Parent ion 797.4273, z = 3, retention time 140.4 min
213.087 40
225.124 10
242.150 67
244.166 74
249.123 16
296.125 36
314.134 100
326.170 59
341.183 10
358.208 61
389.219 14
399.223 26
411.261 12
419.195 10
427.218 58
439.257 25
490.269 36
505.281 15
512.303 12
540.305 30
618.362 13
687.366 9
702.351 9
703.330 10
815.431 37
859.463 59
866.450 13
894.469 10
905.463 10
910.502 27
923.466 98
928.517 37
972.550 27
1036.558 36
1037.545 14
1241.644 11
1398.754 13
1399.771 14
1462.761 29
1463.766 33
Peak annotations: 213.087 internal PD, 225.124 b2-NH3, 242.150 b2, 244.166 y2, 249.123 internal FT, 296.125 internal TPD-H2O, 314.134 internal TPD, 326.170 internal PDL, 341.183 y3-NH3, 358.208 y3, 389.219 b3, 399.223 internal DLIG, 419.195 internal IGTM[Oxidation], 427.218 internal TPDL, 439.257 internal PDLL, 490.269 b4, 505.281 y4, 540.305 internal PTDLI, 618.362 y5, 702.351 b6, 815.431 b7, 859.463 y8-CH4SO, 866.450 y7, 905.463 y8-H2O, 910.502 b8-H2O, 923.466 y8, 928.517 b8, 972.550 y9-CH4SO, 1036.558 y9, 1241.644 b11, 1462.761 y13, 1463.766 y13 M+1
Peptide: IQFTPDLLPTDLIGTM[Oxidation]IFNPK
Probability: 99%
PTMs: oxidation on M16
Chemical formula: C111H176N24O32S
Theoretical neutral mass: 2389.2603 Da
Share of listed intensity explained: 92%
Bond coverage: 14 of 20

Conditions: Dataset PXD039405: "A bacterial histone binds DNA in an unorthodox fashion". The sample: organism: Bdellovibrio bacteriovorus; material: cells; extract: whole cell extract; method: Q Exactive, HCD, 120 min gradient. Digested with trypsin. MS/MS fragmentation: HCD.